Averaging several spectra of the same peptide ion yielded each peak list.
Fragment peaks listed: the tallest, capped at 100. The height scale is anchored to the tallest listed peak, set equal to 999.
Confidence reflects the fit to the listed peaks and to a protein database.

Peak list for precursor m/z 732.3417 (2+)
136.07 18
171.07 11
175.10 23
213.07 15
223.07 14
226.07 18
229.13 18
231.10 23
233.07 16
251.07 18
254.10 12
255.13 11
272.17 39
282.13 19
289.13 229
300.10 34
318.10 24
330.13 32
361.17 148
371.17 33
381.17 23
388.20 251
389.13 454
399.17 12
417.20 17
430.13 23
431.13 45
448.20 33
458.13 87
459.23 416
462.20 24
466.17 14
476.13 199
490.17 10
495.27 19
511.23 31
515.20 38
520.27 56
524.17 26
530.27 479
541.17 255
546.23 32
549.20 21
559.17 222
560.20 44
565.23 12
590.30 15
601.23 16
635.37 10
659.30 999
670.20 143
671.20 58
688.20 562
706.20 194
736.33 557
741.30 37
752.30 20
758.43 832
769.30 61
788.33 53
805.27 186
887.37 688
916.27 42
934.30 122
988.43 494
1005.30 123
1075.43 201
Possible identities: {"Q(-17.03)NYSTEVEAAVNR": 0.99}
Calculated monoisotopic mass: 1462.6688 Da
Explained intensity: 80%
Residues whose order the peaks leave open: Q1-Y3
Fragment matches:
136.07 → immonium Y
175.10 → y1
272.17 → y2-NH3
289.13 → y2
330.13 → y6(2+)
361.17 → a3
388.20 → y3
389.13 → b3
448.20 → a4
458.13 → b4-H2O
459.23 → y4
476.13 → b4
530.27 → y5
549.20 → a5
559.17 → b5-H2O
659.30 → y6
688.20 → b6-H2O
706.20 → b6
741.30 → y7-NH3
758.43 → y7
788.33 → b7-NH3
805.27 → b7
887.37 → y8
916.27 → b8-H2O
934.30 → b8
988.43 → y9
1005.30 → b9
1075.43 → y10

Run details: Material from Rattus norvegicus was analysed. Fragmentation technique: CID. MS2 resolution: low (0.5 m/z tolerance).